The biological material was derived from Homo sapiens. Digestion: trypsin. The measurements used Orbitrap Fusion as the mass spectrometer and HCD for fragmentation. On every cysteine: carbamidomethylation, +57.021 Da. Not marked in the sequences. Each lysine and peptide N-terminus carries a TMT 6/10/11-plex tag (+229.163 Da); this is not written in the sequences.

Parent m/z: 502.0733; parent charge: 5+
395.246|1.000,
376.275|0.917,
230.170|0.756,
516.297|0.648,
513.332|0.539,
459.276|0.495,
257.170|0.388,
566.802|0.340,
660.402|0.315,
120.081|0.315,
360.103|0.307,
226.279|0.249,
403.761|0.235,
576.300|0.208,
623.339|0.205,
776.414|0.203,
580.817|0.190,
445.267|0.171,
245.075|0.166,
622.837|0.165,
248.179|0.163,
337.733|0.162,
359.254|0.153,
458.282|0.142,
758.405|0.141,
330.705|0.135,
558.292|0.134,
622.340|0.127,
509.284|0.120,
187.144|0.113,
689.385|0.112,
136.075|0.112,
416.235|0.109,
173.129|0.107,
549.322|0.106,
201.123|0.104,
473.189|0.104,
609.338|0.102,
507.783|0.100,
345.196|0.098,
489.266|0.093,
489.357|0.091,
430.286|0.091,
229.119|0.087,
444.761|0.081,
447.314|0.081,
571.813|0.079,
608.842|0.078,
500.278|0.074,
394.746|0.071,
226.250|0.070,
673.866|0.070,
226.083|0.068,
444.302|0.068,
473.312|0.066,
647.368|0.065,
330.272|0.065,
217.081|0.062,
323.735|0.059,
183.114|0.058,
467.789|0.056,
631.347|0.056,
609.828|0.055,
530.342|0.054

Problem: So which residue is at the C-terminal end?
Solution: Lysine (K)

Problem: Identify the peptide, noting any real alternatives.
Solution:
  SKDQNETLDEDLFHK (confidence 99%)

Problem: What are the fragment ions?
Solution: 376.28 (y1), 513.33 (y2), 257.17 (y2(2+)), 660.40 (y3), 330.71 (y3(2+)), 444.76 (y5(2+)), 509.28 (y6(2+)), 566.80 (y7(2+)), 623.34 (y8(2+)), 673.87 (y9(2+)), 337.73 (b2(2+)), 395.25 (b3(2+)), 459.28 (b4(2+)), 516.30 (b5(2+)), 580.82 (b6(2+)), 631.35 (b7(2+)), 359.25 (y1-17), 500.28 (y6-18(2+)), 558.29 (y7-17(2+)), 507.78 (b5-17(2+)), 571.81 (b6-18(2+)), 622.34 (b7-18(2+)), 622.84 (b7-17(2+)), 201.12 (int. LD-28), 217.08 (int. DE-28), 229.12 (int. LD), 245.08 (int. DE), 360.10 (int. DED), 473.19 (int. LDED), 120.08 (F immonium), 230.17 (intact tag)

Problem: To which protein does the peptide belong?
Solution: Fermitin family homolog 1 (FERMT1, Q9BQL6), residues 657 to 671.

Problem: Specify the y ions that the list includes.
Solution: y1, y2, y3, y5, y6, y7, y8 and y9.

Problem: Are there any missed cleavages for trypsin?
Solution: n = 1; after K2.

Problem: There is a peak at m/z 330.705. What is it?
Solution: Assignment for m/z 330.705: y3(2+), i.e. the last 3 residues (FHK), charge 2+.